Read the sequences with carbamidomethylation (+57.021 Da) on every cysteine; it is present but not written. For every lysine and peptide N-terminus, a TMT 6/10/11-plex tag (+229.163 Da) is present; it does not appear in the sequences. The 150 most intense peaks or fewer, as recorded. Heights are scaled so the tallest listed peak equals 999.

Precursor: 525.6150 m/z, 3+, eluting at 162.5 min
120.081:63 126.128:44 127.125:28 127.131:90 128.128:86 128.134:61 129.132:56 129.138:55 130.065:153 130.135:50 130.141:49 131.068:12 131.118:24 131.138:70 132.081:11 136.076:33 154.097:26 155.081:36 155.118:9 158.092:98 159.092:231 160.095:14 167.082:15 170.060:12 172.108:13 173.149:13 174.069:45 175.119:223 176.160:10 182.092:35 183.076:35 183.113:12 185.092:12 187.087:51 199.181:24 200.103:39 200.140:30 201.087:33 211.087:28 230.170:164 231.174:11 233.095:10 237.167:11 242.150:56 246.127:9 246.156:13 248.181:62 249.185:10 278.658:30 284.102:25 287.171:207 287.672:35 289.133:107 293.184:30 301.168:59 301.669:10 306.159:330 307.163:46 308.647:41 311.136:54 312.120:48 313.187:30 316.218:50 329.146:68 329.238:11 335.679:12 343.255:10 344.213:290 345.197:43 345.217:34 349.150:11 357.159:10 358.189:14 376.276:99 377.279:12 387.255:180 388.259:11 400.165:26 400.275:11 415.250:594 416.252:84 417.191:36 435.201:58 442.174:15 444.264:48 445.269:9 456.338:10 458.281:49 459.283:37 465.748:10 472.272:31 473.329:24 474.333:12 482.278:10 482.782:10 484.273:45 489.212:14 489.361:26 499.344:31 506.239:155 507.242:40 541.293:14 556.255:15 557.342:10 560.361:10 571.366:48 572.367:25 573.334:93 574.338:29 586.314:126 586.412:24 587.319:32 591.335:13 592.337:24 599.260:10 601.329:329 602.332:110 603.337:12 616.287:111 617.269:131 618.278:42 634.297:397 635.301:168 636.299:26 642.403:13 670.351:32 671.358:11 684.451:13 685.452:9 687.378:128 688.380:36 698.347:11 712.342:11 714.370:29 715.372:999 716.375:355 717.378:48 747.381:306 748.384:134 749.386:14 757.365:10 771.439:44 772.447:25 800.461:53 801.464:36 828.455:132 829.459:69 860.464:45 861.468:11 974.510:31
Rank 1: NAWNIIQAEMR
Chance of being right: 0.99
Alternatives: nothing close
Modifications: only the fixed ones | Chemical formula: C66[13C]4H112N19[15N]O19S | Calculated monoisotopic mass: 1573.8238 Da | Matched intensity: 76% | Bonds covered: 10 of 10 | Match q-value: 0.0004 | Source protein: Tetraspanin-9 (TSPAN9, O75954) | Position in protein: 136-146 | Species: Homo sapiens | Observed mass: 1573.823 Da
Marked peaks:
reporter ion	126.128
reporter ion	127.125
reporter ion	127.131
reporter ion	128.128
reporter ion	128.134
reporter ion	129.132
reporter ion	129.138
reporter ion	130.135
reporter ion	130.141
reporter ion	131.138
y1-NH3	158.092
Imm-W	159.092
Imm-W isotope	160.095
internal-QA-CO	172.108
y1	175.119
internal-AE-H2O	183.076
internal-QA	200.103
internal-AE	201.087
tag ion	230.170
tag ion isotope	231.174
internal-IQ	242.150
y2-NH3	289.133
y2	306.159
y2 isotope	307.163
y5-H2O^2+	308.647
internal-QAE-H2O	311.136
internal-IQA	313.187
a1	316.218
internal-QAE	329.146
b1	344.213
b1 isotope	345.217
a2	387.255
a2 isotope	388.259
b2	415.250
b2 isotope	416.252
y3-H2O	417.191
y3	435.201
y4-NH3	489.212
y4	506.239
y4 isotope	507.242
a3	573.334
a3 isotope	574.338
b3	601.329
b3 isotope	602.332
b3 2nd isotope	603.337
y5-H2O	616.287
y5-NH3	617.269
y5-NH3 isotope	618.278
y5	634.297
y5 isotope	635.301
y5 2nd isotope	636.299
a4	687.378
a4 isotope	688.380
b4-NH3	698.347
b4	715.372
b4 isotope	716.375
b4 2nd isotope	717.378
y6	747.381
y6 isotope	748.384
y6 2nd isotope	749.386
a5	800.461
a5 isotope	801.464
b5	828.455
b5 isotope	829.459
y7	860.464
y7 isotope	861.468
y8	974.510

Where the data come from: Sample from Homo sapiens. Sample conditions: material: lung tissue; clinical group: never-smoker lung adenocarcinoma without EGFR or ALK alteration; extract: tryptic peptides, high-pH reversed-phase fraction, global proteome; fraction: 8. Protease: trypsin. Instrument = Q Exactive; fragmentation = HCD.